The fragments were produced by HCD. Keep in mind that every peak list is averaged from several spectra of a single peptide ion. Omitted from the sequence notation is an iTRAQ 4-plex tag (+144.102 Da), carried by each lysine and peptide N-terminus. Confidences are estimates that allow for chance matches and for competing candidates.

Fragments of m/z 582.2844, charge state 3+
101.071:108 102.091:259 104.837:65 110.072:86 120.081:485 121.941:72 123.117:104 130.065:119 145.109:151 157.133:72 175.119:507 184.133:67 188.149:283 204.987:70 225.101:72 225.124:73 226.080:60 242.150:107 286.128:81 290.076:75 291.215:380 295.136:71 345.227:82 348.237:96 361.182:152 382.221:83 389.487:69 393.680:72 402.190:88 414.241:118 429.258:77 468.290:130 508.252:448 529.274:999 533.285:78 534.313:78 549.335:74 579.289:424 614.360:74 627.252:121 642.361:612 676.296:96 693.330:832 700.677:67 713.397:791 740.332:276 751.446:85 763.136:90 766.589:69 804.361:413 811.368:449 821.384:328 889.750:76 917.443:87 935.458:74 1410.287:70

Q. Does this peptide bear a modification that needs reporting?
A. Yes. To be listed: phosphorylation on S3.

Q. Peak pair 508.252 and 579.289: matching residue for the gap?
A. Gap: 71.037 | Match: alanine (A) | Residue mass: 71.037

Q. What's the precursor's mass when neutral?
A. M = (m/z − 1.00728) × 3 = 1743.831 Da.

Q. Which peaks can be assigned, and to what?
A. Imm-Q (101.071) | Imm-F (120.081) | whole tag (145.109) | y1 (175.119) | internal LQ (242.150) | b2 (345.227) | y3 (361.182) | y7-H2O^2 (402.190) | b3-H3PO4 (414.241) | y4 (508.252) | b4-H3PO4 (529.274) | y5 (579.289) | b4 (627.252) | b5-H3PO4 (642.361) | y6-NH3 (676.296) | y6 (693.330) | b6-H3PO4 (713.397) | b5 (740.332) | y7-NH3 (804.361) | b6 (811.368) | y7 (821.384) | y8-NH3 (917.443)

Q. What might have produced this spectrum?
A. TVS[Phospho]DLALQNAFGER (high, 95%)

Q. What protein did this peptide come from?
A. Prickle-like protein 2 (Prickle2, Q80Y24), residues 752 to 765.